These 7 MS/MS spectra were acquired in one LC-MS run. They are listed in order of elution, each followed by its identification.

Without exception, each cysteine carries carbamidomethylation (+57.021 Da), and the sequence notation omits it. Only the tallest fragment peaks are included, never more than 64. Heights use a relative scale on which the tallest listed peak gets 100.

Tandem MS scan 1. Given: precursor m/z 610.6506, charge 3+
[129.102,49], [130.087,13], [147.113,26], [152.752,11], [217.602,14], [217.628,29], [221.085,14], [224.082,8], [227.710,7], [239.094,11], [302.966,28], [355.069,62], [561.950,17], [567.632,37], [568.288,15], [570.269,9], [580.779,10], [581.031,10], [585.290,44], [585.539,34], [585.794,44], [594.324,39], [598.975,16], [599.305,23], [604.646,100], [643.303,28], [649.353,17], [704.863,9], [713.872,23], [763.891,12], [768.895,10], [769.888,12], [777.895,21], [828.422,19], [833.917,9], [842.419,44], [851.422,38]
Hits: {"EREVEERLQKEQEK": "probable"}
Theoretical neutral mass: 1828.9279 Da
Bond coverage: 7 of 13
Protein match: Eukaryotic translation initiation factor 4B (EIF4B, P23588)
Protein's organism: Homo sapiens
Measured neutral mass: 1828.930 Da
Assigned peaks: y1 +K 147.113, y9++ 594.324, y13+++ 567.632, b5 643.303, b9++ 585.290, b10++ +K 649.353, b11++ +E 713.872, b12++ +Q 777.895, b13++ +E 842.419, y1-H2O 129.102, y1-NH3 130.087, y12-H2O++ 763.891, b11-H2O++ 704.863, b12-H2O++ 768.895, b13-NH3++ 833.917, p-H2O+++ 604.646, b9++ 13C 585.794

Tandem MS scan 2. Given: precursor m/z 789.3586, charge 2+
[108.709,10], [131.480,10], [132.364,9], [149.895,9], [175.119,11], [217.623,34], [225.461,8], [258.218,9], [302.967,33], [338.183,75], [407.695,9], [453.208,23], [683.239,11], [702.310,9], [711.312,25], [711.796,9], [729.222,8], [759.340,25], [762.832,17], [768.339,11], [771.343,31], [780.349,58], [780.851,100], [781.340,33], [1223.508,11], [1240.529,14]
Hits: {"AFGSGYRRDDDYR": "probable"}
Theoretical neutral mass: 1576.7019 Da
Bond coverage: 3 of 12
Protein match: Eukaryotic translation initiation factor 4B (EIF4B, P23588)
Protein's organism: Homo sapiens
Measured neutral mass: 1576.703 Da
Assigned peaks: y1 +R 175.119, y2 +Y 338.183, y3 +D 453.208, b11 1240.529, b12++ +Y 702.310, b11-NH3 1223.508, p-H2O++ 780.349, p-NH3++ 780.851

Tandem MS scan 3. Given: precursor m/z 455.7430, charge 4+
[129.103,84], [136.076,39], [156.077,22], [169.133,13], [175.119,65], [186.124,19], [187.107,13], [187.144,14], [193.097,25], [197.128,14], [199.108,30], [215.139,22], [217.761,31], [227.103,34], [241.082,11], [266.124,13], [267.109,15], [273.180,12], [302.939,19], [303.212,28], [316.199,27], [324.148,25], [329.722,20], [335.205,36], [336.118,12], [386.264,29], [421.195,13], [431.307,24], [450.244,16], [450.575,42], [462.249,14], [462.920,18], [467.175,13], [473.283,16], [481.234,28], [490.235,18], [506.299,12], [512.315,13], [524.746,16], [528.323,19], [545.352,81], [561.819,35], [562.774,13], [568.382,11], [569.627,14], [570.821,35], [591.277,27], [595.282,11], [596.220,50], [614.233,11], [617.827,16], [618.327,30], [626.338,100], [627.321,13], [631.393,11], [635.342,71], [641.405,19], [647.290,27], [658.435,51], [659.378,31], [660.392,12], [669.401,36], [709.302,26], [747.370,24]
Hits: {"ILREFLGKSEPEHQH": "probable"}
Theoretical neutral mass: 1818.9377 Da
Bond coverage: 7 of 14
Protein match: Lysophosphatidylserine lipase ABHD12 (ABHD12, Q8N2K0)
Protein's organism: Homo sapiens
Measured neutral mass: 1818.943 Da
Assigned peaks: y1 +H 156.077, y3 +HQ 421.195, y5 +PE 647.290, y5++ 324.148, y9++ 524.746, y14+++ 569.627, b4 512.315, b5 +F 659.378, y2-H2O 266.124, y2-NH3 267.109, a5 631.393

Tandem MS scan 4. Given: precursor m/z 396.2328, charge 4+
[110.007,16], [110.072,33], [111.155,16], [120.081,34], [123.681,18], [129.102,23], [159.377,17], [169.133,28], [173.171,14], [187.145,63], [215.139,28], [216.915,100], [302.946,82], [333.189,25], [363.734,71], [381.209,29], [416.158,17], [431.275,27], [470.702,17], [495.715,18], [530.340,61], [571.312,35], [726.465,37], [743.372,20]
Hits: {"LTLLHYDPVVKQR": "probable"}
Theoretical neutral mass: 1580.9039 Da
Bond coverage: 5 of 12
Protein match: Large ribosomal subunit protein bL33m (MRPL33, O75394)
Protein's organism: Homo sapiens
Measured neutral mass: 1580.902 Da
Assigned peaks: y3 +KQR 431.275, y4 +V 530.340, y6 +PV 726.465, y6++ 363.734, y9++ +HYD 571.312, y9+++ 381.209, b2 +LT 215.139, a2 187.145, int. HYD 416.158, imm(H) 110.072

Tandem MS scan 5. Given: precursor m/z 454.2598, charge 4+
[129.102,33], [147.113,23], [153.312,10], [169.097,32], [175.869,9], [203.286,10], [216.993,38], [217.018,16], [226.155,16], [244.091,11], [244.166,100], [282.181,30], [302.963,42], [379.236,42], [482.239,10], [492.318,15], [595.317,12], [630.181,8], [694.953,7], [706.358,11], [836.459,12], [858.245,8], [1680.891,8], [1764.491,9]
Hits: {"PALPLDQLQITHKDPK": "probable"}
Theoretical neutral mass: 1813.0098 Da
Bond coverage: 6 of 15
Protein match: Activating signal cointegrator 1 complex subunit 2 (ASCC2, Q9H1I8)
Protein's organism: Homo sapiens
Measured neutral mass: 1813.010 Da
Assigned peaks: y1 +K 147.113, y2 +P 244.166, b2 +PA 169.097, b3 +L 282.181, b4 +P 379.236, b5 +L 492.318, y1-H2O 129.102, y2-H2O 226.155, int. DQ 244.091, int. THKD 482.239

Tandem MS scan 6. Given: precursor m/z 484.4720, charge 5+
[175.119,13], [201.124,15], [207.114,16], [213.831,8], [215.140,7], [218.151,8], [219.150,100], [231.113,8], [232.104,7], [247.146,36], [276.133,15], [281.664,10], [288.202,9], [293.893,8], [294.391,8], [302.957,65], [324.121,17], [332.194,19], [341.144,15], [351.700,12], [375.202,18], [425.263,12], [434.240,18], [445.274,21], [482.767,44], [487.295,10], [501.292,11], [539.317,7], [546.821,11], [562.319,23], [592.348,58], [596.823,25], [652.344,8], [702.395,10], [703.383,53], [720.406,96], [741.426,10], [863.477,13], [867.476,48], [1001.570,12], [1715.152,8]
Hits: {"KLSKLTGICPQDITSTLHHLR": "probable"}
Theoretical neutral mass: 2417.3213 Da
Bond coverage: 9 of 20
Protein match: Histone acetyltransferase KAT6A (KAT6A, Q92794)
Protein's organism: Homo sapiens
Measured neutral mass: 2417.324 Da
Assigned peaks: y1 +R 175.119, y2 +L 288.202, y3 +H 425.263, y4 +H 562.319, y4++ 281.664, y7 +STL 863.477, y8++ +T 482.767, y9++ +I 539.317, y10++ +D 596.823, b9 1001.570, b9++ 501.292, y11-NH3++ 652.344, int. PQD 341.144
Apparently also in the isolation window: VFQFLNAK/2 at m/z 483.77, with y2 218.151, b2 247.146, y3 332.194, b3 375.202, y4 445.274, y6 720.406

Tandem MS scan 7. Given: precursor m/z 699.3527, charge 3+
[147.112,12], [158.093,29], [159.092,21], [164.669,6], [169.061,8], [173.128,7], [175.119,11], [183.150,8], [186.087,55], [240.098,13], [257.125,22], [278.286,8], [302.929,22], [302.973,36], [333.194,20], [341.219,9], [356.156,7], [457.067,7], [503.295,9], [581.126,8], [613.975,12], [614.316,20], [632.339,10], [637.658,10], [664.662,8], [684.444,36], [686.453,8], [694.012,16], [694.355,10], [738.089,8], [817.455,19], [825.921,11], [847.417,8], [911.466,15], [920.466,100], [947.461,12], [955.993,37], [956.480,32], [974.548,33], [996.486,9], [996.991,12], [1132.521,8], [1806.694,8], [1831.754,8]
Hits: {"NAAPFRSEVCFGKEGLWK": "probable"}
Theoretical neutral mass: 2095.0309 Da
Bond coverage: 8 of 17
Protein match: Guanine nucleotide-binding protein-like 3 (GNL3, Q9BVP2)
Protein's organism: Homo sapiens
Measured neutral mass: 2095.036 Da
Assigned peaks: y1 +K 147.112, y2 +W 333.194, y4 +GL 503.295, y5 +E 632.339, y7 +GK 817.455, y15++ 920.466, y15+++ 613.975, y16++ +A 955.993, y16+++ 637.658, b2 +NA 186.087, b3 +A 257.125, b10 1132.521, y15-H2O++ 911.466, y16-NH3++ 947.461, b2-NH3 169.061, b3-NH3 240.098, a2 158.093, imm(W) 159.092

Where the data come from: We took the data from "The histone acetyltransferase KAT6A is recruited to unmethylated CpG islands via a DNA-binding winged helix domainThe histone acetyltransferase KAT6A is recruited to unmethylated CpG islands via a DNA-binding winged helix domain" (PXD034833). This sample is of Homo sapiens origin. Affinity purification–mass spectrometry to identify interaction partners of the histone acetyltransferase KAT6A. FLAG-HA-tagged wild-type KAT6A, a winged helix WH1 KQ-AA DNA-binding mutant and a FLAG-HA-GFP control were stably expressed in HEK293 cells and immunoprecipitated, in biological triplicates. Conditions of this sample: strain: HEK293; material: cells; extract: FLAG immunoprecipitation. The protease here was trypsin. Acquisition: HCD on Q Exactive HF.